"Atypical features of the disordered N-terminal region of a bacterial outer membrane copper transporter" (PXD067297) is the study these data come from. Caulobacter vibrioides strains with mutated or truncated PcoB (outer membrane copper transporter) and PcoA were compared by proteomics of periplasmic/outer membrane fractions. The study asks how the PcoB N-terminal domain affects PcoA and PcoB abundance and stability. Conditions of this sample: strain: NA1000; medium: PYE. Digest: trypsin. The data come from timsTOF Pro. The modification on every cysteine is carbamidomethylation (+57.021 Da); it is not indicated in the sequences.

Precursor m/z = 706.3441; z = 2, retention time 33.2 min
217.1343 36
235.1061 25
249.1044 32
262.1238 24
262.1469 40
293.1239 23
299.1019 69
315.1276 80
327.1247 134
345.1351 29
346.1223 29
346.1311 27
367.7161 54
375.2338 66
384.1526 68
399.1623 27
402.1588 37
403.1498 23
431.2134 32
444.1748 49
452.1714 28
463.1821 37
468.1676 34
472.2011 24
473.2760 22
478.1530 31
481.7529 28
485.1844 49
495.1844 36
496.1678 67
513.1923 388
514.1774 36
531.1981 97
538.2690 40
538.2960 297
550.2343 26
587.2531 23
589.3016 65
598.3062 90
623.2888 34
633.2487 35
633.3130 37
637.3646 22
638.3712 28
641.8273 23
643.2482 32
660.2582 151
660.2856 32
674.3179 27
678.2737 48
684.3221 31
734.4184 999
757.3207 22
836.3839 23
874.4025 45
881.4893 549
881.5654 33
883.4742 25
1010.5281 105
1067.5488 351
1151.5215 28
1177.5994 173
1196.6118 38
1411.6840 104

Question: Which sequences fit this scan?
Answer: ESQGEFPVYISR
Confidence: almost certain, 99%
Also possible: none close

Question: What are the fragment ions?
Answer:
734.4184 y6
881.4893 y7
513.1923 b5-H2O
1067.5488 y9
538.2960 y4
1177.5994 y10-H2O
660.2582 b6-H2O
327.1247 b3-H2O
1010.5281 y8
1411.6840 prec
531.1981 b5
598.3062 y10^2
315.1276 internal QGE
384.1526 b4-H2O
375.2338 y3
589.3016 y10-H2O^2
367.7161 y6^2
678.2737 b6
874.4025 b8
262.1469 y2
402.1588 b4
633.3130 y11-NH3^2
514.1774 b5-NH3
345.1351 b3
641.8273 y11^2
473.2760 internal PVYI
637.3646 y5
757.3207 b7-H2O

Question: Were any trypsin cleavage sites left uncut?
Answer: There are none.